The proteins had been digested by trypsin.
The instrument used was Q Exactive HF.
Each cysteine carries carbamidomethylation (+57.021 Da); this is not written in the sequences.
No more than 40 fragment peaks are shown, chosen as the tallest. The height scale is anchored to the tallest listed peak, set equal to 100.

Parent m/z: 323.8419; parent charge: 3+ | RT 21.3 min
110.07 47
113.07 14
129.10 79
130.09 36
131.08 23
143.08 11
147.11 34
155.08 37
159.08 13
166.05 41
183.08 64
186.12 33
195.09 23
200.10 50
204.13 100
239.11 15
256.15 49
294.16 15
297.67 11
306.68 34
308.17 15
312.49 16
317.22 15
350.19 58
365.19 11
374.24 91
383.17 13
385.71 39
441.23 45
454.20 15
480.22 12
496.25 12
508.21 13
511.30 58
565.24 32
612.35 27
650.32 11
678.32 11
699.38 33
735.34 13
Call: AQASTHGIGK, 99%
Modifications: none; Elemental formula: C40H68N14O14; Cleavages seen: 8 of 9; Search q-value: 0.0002; Measured neutral mass: 968.504 Da
Assigned peaks: 204.13 (y2); 374.24 (y4); 129.10 (y1-18); 183.08 (b2-17); 511.30 (y5); 350.19 (y7^2+); 200.10 (b2); 256.15 (y5^2+); 110.07 (imm(H)); 441.23 (y9-17^2+); 385.71 (y8^2+); 130.09 (y1-17); 306.68 (y6^2+); 147.11 (y1); 186.12 (y2-18); 699.38 (y7); 612.35 (y6); 195.09 (int HG); 131.08 (int AS-28); 308.17 (int HGI); 317.22 (y3); 239.11 (int TH); 159.08 (int AS); 383.17 (int STHG); 297.67 (y6-18^2+); 365.19 (int HGIG)